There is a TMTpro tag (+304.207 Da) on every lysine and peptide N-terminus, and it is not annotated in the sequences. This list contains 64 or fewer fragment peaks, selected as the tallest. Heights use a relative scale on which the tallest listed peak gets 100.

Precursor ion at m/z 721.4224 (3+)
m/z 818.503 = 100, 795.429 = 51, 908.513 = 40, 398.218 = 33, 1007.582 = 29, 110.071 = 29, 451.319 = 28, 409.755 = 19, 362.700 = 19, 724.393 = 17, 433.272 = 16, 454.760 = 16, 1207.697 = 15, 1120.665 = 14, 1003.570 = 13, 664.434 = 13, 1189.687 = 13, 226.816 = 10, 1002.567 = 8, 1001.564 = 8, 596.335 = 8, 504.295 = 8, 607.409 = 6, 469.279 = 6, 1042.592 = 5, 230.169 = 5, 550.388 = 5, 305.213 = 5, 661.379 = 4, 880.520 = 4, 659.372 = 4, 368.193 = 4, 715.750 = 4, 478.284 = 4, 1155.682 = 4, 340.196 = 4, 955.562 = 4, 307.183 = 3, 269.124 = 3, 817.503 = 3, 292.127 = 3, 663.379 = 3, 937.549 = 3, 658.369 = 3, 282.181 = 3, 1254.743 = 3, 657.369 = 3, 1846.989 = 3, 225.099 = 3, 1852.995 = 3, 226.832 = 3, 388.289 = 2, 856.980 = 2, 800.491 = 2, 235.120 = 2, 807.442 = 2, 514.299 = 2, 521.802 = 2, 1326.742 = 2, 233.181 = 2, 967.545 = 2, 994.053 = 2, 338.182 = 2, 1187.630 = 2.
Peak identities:
immonium H 110.071
internal SH 225.099
internal HP 235.120
internal PGGG 269.124
internal YQ 292.127
tag ion 305.213
internal LSH 338.182
internal PGGGV 368.193
y6^2 409.755
b1 433.272
y1 451.319
y7^2 478.284
y8^2 521.802
y2 550.388
b2 596.335
y3 607.409
y4 664.434
prec-NH3^3 715.750
b3 724.393
b4 795.429
y6 818.503
y14-NH3^2 856.980
a5 880.520
b5 908.513
y7 955.562
b6 1007.582
y8 1042.592
b7 1120.665
y9 1155.682
b8-H2O 1189.687
b8 1207.697
y10 1254.743
b9-H2O 1326.742
Hits: {"QYQAIVLSHPGGGVK": "99%"}
Modifications: only the fixed ones
Calculated monoisotopic mass: 2161.2505 Da
Precursor mass error: -2.4 ppm
Share of listed intensity explained: 72%
Neutral mass: 2161.245 Da
Order taken from the database: P10-G11

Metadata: The peptides come from proteins digested with trypsin. Data were collected on Orbitrap Fusion Lumos.